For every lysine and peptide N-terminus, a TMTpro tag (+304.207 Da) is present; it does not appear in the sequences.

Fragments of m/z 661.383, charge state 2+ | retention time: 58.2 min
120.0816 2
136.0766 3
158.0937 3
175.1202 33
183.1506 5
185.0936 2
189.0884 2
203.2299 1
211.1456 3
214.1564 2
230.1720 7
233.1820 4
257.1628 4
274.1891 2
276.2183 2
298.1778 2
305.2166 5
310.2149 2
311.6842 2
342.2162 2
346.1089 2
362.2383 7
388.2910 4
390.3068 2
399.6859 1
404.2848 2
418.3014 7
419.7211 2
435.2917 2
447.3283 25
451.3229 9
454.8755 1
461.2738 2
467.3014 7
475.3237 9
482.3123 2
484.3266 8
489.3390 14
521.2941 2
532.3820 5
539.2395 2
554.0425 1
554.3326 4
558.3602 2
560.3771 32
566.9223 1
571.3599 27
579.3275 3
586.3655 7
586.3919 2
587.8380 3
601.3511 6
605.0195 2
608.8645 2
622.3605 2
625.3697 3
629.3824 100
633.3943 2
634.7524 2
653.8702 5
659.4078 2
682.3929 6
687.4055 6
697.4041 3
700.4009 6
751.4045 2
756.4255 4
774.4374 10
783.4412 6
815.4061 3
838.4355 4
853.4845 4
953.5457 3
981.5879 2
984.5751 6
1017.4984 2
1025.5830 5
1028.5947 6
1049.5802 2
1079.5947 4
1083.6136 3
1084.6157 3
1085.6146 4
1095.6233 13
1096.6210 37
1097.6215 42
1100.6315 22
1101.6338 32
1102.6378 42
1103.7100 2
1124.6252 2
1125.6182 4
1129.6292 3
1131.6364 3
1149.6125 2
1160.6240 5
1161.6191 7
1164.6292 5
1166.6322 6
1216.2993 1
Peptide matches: {"GIM(+15.99)ESPIVR": "almost certain, 99%"}
Explained intensity: 40%
Bond coverage: 7 of 8
Protein match: MAGUK p55 subfamily member 2 (Mpp2, Q9WV34)
Location: 38-46
Organism: Mus musculus
Order taken from the database: P6-I7
Ions assigned:
mz,ion
158.0937,y1-NH3+
175.1202,y1+
257.1628,y2-NH3+
274.1891,y2+
298.1778,internal-SPI
305.2166,whole tag
310.2149,internal-PIV
362.2383,b1+
447.3283,a2+
467.3014,y4-NH3+
475.3237,b2+
484.3266,y4+
554.3326,y5-NH3+
558.3602,b3-CH4SO+
571.3599,y5+
622.3605,b3+
629.3824,p-CH4SO++
682.3929,y6-H2O+
687.4055,b4-CH4SO+
700.4009,y6+
751.4045,b4+
774.4374,b5-CH4SO+
783.4412,y7-CH4SO+
838.4355,b5+
984.5751,b7-CH4SO+
1129.6292,b8-H2O+

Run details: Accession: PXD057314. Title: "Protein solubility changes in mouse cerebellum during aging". Sample origin: Mus musculus. Recorded for this sample: run type: fraction series; material: cerebellum; fraction: 54. Digest: trypsin. Instrument: Orbitrap Exploris 480, HCD.